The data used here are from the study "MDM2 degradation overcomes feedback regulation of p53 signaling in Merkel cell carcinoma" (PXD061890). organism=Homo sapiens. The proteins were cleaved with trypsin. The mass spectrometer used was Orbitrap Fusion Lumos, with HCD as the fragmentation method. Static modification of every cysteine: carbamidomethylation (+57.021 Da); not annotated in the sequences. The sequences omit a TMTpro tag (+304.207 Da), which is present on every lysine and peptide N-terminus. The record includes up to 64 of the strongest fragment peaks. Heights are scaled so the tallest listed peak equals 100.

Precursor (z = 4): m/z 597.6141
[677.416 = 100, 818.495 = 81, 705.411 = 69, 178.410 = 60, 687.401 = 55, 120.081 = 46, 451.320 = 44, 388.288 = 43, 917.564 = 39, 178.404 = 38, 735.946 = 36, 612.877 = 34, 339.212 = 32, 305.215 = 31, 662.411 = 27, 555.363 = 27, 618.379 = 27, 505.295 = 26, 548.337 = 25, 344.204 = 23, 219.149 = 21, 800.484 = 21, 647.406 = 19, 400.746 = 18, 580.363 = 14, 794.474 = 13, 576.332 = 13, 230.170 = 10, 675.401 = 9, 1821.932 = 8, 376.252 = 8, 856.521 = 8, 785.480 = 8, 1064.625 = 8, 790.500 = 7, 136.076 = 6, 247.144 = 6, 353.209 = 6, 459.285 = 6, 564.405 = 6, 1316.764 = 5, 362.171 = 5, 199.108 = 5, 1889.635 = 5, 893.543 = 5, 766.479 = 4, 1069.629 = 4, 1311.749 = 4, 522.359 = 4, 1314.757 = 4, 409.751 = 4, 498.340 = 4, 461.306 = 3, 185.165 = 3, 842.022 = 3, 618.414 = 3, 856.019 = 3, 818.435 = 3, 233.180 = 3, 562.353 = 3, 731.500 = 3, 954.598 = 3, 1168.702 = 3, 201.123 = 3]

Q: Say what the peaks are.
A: 120.081 is imm(F) | 201.123 is internal-LS | 219.149 is internal-VF-CO | 247.144 is internal-VF | 305.215 is cleaved tag | 339.212 is y3++ | 362.171 is internal-FVD | 376.252 is b1 | 451.320 is y1 | 505.295 is b2 | 548.337 is internal-DK | 555.363 is y4++ | 562.353 is y2-H2O | 580.363 is y2 | 612.877 is y5++ | 618.379 is b3 | 647.406 is internal-VDK | 662.411 is y6++ | 677.416 is y3 | 687.401 is b4-H2O | 705.411 is b4 | 735.946 is y7++ | 785.480 is y8++ | 790.500 is a5 | 794.474 is internal-FVDK | 800.484 is b5-H2O | 818.495 is b5 | 842.022 is y9++ | 856.019 is b10++ | 917.564 is b6 | 1064.625 is b7

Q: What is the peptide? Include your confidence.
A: AELSLVFVDKPEK
P(correct): 99%

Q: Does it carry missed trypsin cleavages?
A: No, none.

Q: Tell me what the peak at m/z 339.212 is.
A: The peak at m/z 339.212 is the ion y3++, which here means the last 3 residues (PEK), charge 2+.

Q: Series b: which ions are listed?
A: b1, b2, b3, b4, b5, b6, b7 and b10.

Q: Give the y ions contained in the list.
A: y1, y2, y3, y4, y5, y6, y7, y8 and y9.